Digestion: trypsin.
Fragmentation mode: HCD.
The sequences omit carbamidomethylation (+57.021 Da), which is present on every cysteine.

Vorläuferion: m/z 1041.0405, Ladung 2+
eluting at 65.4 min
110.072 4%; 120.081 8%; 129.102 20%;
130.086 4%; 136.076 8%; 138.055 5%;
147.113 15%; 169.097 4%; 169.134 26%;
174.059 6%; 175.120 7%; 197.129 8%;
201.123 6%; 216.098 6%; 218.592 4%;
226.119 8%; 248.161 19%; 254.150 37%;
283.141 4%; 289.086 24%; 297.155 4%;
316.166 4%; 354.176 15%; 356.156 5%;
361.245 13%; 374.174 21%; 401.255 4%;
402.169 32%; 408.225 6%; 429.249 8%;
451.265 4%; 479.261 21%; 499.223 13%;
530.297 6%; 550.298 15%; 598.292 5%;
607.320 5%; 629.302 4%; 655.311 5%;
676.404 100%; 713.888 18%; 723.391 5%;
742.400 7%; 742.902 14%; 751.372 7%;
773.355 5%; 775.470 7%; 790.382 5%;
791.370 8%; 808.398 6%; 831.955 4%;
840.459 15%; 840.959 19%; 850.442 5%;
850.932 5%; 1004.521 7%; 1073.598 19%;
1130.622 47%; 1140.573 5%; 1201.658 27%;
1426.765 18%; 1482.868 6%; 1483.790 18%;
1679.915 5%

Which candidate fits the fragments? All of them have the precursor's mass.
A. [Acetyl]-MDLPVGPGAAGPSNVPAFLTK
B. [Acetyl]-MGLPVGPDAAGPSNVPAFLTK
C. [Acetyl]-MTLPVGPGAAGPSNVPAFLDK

A; [Acetyl]-MDLPVGPGAAGPSNVPAFLTK. b and y ions that find a matching peak: 20 for A, 10 for B and 2 for C.

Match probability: 99%
Fragment ions:
immonium F: 120.081
y1-H2O: 129.102
y1-NH3: 130.086
y1: 147.113
internal PA: 169.097
internal PV-CO: 169.134
b1: 174.059
internal PV: 197.129
internal PGA: 226.119
y2: 248.161
internal PVG: 254.150
internal GPGA: 283.141
b2: 289.086
internal PGAA: 297.155
internal PAF: 316.166
internal PGAAG: 354.176
internal GPSN: 356.156
y3: 361.245
a3: 374.174
b3: 402.169
internal PVGPG: 408.225
internal PAFL: 429.249
internal PVGPGA: 479.261
b4: 499.223
internal PAFLT: 530.297
b5: 598.292
b6: 655.311
y6: 676.404
y15++: 713.888
y16++: 742.400
y7: 775.470
b8-H2O: 791.370
y18-NH3++: 831.955
y18++: 840.459
y18++ M+1: 840.959
y10: 1073.598
y11: 1130.622
y12: 1201.658
y15: 1426.765
y16: 1483.790
y18: 1679.915